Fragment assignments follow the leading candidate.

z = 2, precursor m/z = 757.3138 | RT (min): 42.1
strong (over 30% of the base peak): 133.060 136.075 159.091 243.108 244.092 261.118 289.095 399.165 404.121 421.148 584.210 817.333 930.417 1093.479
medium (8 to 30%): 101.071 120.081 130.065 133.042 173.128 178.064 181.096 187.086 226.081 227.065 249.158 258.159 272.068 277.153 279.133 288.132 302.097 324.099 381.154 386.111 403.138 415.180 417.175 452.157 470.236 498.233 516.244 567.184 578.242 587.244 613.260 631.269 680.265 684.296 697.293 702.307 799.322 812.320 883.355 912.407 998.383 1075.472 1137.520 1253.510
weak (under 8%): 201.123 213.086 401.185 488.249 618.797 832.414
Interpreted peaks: 133.06 -> y1+ +N | 261.12 -> y2+ +Q | 421.15 -> y3+ +C(+57.02) | 584.21 -> y4+ +Y | 697.29 -> y5+ +L | 812.32 -> y6+ +D | 883.36 -> y7+ +A | 998.38 -> y8+ +D | 417.18 -> b3+ +ETW | 516.24 -> b4+ +V | 631.27 -> b5+ +D | 702.31 -> b6+ +A | 817.33 -> b7+ +D | 930.42 -> b8+ +L | 1093.48 -> b9+ +Y | 1253.51 -> b10+ +C(+57.02) | 243.11 -> y2-H2O+ | 244.09 -> y2-NH3+ | 403.14 -> y3-H2O+ | 404.12 -> y3-NH3+ | 567.18 -> y4-NH3+ | 680.27 -> y5-NH3+ | 213.09 -> b2-H2O+ | 399.17 -> b3-H2O+ | 498.23 -> b4-H2O+ | 613.26 -> b5-H2O+ | 684.30 -> b6-H2O+ | 799.32 -> b7-H2O+ | 912.41 -> b8-H2O+ | 1075.47 -> b9-H2O+ | 488.25 -> a4+ | 249.16 -> internal LY-CO | 277.15 -> internal LY | 288.13 -> internal TW | 289.10 -> internal C(+57.02)Q | 302.10 -> internal DAD | 324.10 -> internal YC(+57.02) | 415.18 -> internal DADL | 452.16 -> internal YC(+57.02)Q | 101.07 -> Imm-Q | 133.04 -> Imm-C(cam) | 136.08 -> Imm-Y | 159.09 -> Imm-W
Suggested sequence: ETWVDADLYC(+57.02)QN
Chance of being right: 99%
Molecular formula: C65H92N16O24S
Precursor error: -4.0 ppm
Intensity explained: 85%
Backbone bonds with an ion: 9 of 11
Observed mass: 1512.613 Da
Residues the ladder does not order: E1-W3

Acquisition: Source species: Homo sapiens. Trypsin digestion, strong anion exchange enrichment with 0.4/0.8/1.6 M NaCl elution, chondroitinase ABC partial depolymerization; LC-MS/MS with HCD on Q Exactive (some on Orbitrap Fusion); variable collision energy and sodium adducts. Sample conditions: material: urine. The fragmentation method was HCD.